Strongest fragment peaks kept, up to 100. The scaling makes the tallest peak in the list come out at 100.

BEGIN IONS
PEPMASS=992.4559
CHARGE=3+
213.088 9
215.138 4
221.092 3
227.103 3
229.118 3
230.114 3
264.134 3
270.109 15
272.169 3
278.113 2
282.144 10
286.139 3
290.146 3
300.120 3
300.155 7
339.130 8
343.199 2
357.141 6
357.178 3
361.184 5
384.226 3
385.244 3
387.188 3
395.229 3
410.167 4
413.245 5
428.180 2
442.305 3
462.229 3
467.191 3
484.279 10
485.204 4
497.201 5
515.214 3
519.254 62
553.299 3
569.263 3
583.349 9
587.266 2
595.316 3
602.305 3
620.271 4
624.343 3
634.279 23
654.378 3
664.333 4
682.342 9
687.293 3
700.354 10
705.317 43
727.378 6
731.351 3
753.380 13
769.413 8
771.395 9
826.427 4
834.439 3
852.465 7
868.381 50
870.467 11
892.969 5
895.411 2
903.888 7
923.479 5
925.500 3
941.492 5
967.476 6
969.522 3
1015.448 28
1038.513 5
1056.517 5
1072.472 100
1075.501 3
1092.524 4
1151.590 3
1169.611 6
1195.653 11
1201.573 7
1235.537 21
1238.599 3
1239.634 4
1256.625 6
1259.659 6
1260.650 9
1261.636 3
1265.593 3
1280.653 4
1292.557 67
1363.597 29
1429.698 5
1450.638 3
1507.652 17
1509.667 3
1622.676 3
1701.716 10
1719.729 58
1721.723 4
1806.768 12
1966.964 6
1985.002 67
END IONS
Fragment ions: 290.15 (y2 +DR); 361.18 (y3 +A); 462.23 (y4 +T); 519.25 (y5 +G); 634.28 (y6 +D); 705.32 (y7 +A); 868.38 (y8 +Y); 1015.45 (y9 +F); 1072.47 (y10 +G); 1235.54 (y11 +Y); 1292.56 (y12 +G); 1363.60 (y13 +A); 1450.64 (y14 +S); 1507.65 (y15 +G); 1622.68 (y16 +D); 1719.73 (y17 +P); 1806.77 (y18 +S); 903.89 (y18^2); 587.27 (b6); 700.35 (b7 +L); 771.40 (b8 +A); 870.47 (b9 +V); 941.49 (b10 +A); 1056.52 (b11 +D); 1169.61 (b12 +I); 1256.63 (b13 +S); 1701.72 (y17-H2O); 270.11 (b3-H2O); 569.26 (b6-H2O); 682.34 (b7-H2O); 753.38 (b8-H2O); 923.48 (b10-H2O); 1038.51 (b11-H2O); 1151.59 (b12-H2O); 213.09 (internal PD); 215.14 (internal TL); 221.09 (internal GY); 227.10 (internal EP); 229.12 (internal DI); 230.11 (internal GTA); 278.11 (internal GYG); 282.14 (internal PTT-H2O); 286.14 (internal VAD); 300.12 (internal SPD); 300.16 (internal PTT); 357.14 (internal SPDG); 357.18 (internal AVAD); 385.24 (internal TLAV); 387.19 (internal ADIS); 428.18 (internal PDGSA); 484.28 (internal PTTLA); 497.20 (internal FYAD); 583.35 (internal PTTLAV)
What it could be:
  GTEPTTLAVADISPDGSAGYGFYADGTADR [0.99]
PTMs: none; Molecular formula: C128H191N33O49; Calculated mass: 2974.3468 Da; Cleavages seen: 23 of 29; Source protein: 2-dehydro-3-deoxygluconokinase (kdgK4, A0ABY3ZB61); Residues: 82-111; Residues the ladder does not order: G1-T6, D29-R30

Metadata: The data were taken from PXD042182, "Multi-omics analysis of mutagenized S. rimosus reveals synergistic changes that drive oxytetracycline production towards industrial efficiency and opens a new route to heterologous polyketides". organism=Streptomyces rimosus subsp. rimosus. Sample details: material: cells. The protein sample was treated with trypsin for digestion. Note that the instrument was Q Exactive HF. Note that fragments of known charge are reported as if singly charged.